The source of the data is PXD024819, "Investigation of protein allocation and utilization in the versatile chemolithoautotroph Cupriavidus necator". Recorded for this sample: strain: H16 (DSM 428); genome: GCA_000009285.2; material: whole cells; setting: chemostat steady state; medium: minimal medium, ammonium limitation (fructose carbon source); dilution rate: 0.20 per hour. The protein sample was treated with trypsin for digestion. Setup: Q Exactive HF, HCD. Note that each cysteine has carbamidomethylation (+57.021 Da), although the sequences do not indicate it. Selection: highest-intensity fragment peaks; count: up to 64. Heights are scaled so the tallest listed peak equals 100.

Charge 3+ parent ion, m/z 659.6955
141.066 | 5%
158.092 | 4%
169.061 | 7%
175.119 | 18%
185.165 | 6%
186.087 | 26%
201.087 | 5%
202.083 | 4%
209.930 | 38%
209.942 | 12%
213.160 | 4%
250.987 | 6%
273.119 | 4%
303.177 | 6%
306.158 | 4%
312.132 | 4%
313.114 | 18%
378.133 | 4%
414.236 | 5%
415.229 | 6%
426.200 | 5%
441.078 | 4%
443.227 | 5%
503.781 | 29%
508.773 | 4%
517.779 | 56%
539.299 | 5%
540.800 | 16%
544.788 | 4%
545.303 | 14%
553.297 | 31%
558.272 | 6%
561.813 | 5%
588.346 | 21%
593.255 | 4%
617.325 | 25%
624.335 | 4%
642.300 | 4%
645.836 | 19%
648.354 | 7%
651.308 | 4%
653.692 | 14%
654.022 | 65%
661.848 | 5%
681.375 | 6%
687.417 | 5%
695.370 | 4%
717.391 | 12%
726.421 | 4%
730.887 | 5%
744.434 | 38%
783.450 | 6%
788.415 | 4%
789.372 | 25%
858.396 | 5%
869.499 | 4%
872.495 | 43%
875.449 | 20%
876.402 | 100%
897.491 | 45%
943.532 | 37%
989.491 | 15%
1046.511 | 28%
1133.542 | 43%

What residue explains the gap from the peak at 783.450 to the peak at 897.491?
It works out to 114.041, which fits asparagine (N) (residue mass 114.043).

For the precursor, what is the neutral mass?
In daltons, 1976.065, from (m/z − 1.00728) × 3.

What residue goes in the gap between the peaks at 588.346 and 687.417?
With a residue mass of 99.068, valine (V) matches the gap of 99.071.

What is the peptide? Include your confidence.
RGVIAASAGNHAQGVALSAAR - 99%

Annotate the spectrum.
175.12: y1 +R; 588.35: y6; 687.42: y7 +V; 744.43: y8 +G; 872.50: y9 +Q; 943.53: y10 +A; 540.80: y11++ +H; 661.85: y14++ +AGN; 726.42: b8; 783.45: b9 +G; 897.49: b10 +N; 517.78: b11++ +H; 553.30: b12++ +A; 617.33: b13++ +Q; 645.84: b14++ +G; 695.37: b15++ +V; 730.89: b16++ +A; 158.09: y1-NH3; 508.77: b11-H2O++; 544.79: b12-NH3++; 869.50: a10; 653.69: precursor-H2O+++; 654.02: precursor-NH3+++; 185.17: internal VI-CO; 213.16: internal VI
Apparently also in the isolation window: ANSGLSEDEIQR/2 at m/z 659.82, with 186.09: b2; 273.12: b3; 303.18: y2; 443.23: b5; 545.30: y4; 789.37: y6; 876.40: y7; 989.49: y8; 1046.51: y9; 1133.54: y10